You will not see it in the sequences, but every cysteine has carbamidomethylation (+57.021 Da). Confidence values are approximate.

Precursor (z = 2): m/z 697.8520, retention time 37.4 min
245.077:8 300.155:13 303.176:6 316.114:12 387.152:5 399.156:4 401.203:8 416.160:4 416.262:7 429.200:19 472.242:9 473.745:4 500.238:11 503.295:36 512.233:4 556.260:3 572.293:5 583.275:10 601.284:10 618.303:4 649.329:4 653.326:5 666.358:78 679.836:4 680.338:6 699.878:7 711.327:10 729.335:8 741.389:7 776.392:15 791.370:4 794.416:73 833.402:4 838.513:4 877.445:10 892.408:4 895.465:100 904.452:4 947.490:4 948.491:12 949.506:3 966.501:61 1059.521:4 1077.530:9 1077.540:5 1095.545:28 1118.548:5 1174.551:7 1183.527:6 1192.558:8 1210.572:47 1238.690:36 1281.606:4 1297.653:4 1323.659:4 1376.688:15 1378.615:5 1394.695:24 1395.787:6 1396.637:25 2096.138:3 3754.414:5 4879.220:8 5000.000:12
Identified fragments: internal-DE 245.077, b3+ 300.155, y2+ 303.176, internal-DEA 316.114, a4+ 401.203, y3+ 416.262, b4+ 429.200, a5+ 472.242, b5+ 500.238, y4+ 503.295, b6-H2O+ 583.275, b6+ 601.284, y5-NH3+ 649.329, y11-H2O++ 653.326, y5+ 666.358, b7-H2O+ 711.327, b7+ 729.335, y6+ 794.416, y7-H2O+ 877.445, b8+ 892.408, y7+ 895.465, y8-H2O+ 948.491, y8+ 966.501, y9-H2O+ 1077.530, y9+ 1095.545, y10-H2O+ 1192.558, y10+ 1210.572, y11+ 1323.659, parent+ 1394.695
Assignment: ALDEATQYSLQR (very high, 99%)
Mods: none | Theoretical neutral mass: 1393.6838 Da | Cleavages seen: 10 of 11 | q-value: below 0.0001 | Precursor neutral mass: 1393.689 Da | Order not shown by the fragments: Q11-R12

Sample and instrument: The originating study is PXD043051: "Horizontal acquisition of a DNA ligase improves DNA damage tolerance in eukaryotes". The sample originates from Adineta vaga. The sample: material: whole animal soluble protein extract. Digestion of the proteins employed trypsin. Mass spectrometer: timsTOF Pro.